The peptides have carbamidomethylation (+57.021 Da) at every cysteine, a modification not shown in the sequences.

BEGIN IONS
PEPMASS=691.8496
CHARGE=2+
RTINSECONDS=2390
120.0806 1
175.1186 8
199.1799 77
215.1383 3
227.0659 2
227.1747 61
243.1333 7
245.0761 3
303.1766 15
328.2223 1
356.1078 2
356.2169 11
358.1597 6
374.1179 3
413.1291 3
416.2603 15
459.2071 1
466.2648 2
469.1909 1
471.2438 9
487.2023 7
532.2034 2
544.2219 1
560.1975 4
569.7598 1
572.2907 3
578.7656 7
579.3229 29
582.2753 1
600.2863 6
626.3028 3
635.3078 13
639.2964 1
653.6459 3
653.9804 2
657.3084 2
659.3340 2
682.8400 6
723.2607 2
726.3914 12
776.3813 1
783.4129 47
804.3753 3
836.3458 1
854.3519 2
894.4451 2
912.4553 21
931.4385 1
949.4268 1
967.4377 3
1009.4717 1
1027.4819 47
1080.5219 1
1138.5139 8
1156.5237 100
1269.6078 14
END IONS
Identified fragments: y1 +R 175.1186, y2 +Q 303.1766, y3 +I 416.2603, y4 +Y 579.3229, y5 +F 726.3914, y6 +G 783.4129, y7 +E 912.4553, y8 +D 1027.4819, y9 +E 1156.5237, y9^2+ 578.7656, y10 +L 1269.6078, y10^2+ 635.3078, b2 +IL 227.1747, b3 +E 356.2169, b4 +D 471.2438, b5 +E 600.2863, b6 +G 657.3084, b7 +F 804.3753, b8 +Y 967.4377, b9 +I 1080.5219, y7-H2O 894.4451, y8-H2O 1009.4717, y9-H2O 1138.5139, y9-H2O^2+ 569.7598, y10-H2O^2+ 626.3028, b5-H2O 582.2753, b6-H2O 639.2964, b8-H2O 949.4268, a2 199.1799, a3 328.2223, a5 572.2907, a7 776.3813, prec-H2O^2+ 682.8400, internal-LE-CO 215.1383, internal-ED-H2O 227.0659, internal-LE 243.1333, internal-ED 245.0761, internal-EDE-H2O 356.1078, internal-LED 358.1597, internal-EDE 374.1179, internal-LEDE 487.2023, imm. F 120.0806
Assignment: ILEDEGFYIQR, probability 99%
PTMs: none; Bonds covered: 10 of 10; Residues the ladder does not order: none

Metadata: Note that fragmentation was by HCD. Sample: chemically synthesised peptides.